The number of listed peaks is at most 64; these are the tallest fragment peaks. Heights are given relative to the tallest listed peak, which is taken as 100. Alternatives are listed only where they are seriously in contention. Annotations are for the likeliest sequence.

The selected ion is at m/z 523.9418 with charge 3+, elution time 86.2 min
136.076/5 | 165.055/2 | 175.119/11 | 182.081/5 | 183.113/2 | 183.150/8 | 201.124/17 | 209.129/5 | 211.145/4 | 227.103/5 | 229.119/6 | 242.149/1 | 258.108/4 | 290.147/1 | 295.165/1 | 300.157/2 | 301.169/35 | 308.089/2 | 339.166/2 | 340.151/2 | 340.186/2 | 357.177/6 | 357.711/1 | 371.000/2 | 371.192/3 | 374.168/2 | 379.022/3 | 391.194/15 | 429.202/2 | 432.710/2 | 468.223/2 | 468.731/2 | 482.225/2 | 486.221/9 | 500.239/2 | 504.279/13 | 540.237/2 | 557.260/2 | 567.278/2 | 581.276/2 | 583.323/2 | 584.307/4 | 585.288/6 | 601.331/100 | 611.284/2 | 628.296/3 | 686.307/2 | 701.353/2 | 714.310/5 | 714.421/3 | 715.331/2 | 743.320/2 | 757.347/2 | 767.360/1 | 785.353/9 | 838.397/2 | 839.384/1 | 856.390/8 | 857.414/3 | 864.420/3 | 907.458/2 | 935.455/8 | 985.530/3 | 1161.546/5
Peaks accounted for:
175.119	y1 +R
290.147	y2 +D
391.194	y3 +T
504.279	y4 +I
601.331	y5 +P
301.169	y5 2+
714.421	y6 +L
357.711	y6 2+
985.530	y9 +EAA
229.119	b2 +DL
357.177	b3 +Q
486.221	b4 +E
585.288	b5 +V
374.168	y3-NH3
583.323	y5-H2O
584.307	y5-NH3
339.166	b3-H2O
340.151	b3-NH3
567.278	b5-H2O
767.360	b7-H2O
838.397	b8-H2O
839.384	b8-NH3
201.124	a2
183.150	internal LP-CO
211.145	internal LP
242.149	internal LQ
258.108	internal QE
300.157	internal VEA
371.192	internal LQE
Candidate: DLQEVEAALPITDR (prob. 99%)
Modified residues: none | Calculated monoisotopic mass: 1568.8046 Da | Matched intensity: 72% | Bonds covered: 10 of 13 | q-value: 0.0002 | Precursor neutral mass: 1568.804 Da | Residues whose order the peaks leave open: D1-L2, E6-A8

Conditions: Saliva collected into 2% pilocarpine-PBS; about 2 µg protein digested in-solution with trypsin in 2 M urea, reduced with TCEP, alkylated with iodoacetamide; nanoflow LC-MS/MS on a Q Exactive; spectral counting (NSAF). Conditions of this sample: organism: Ixodes scapularis; material: saliva. Enzyme used for proteolysis: trypsin. The peptides were measured on Q Exactive.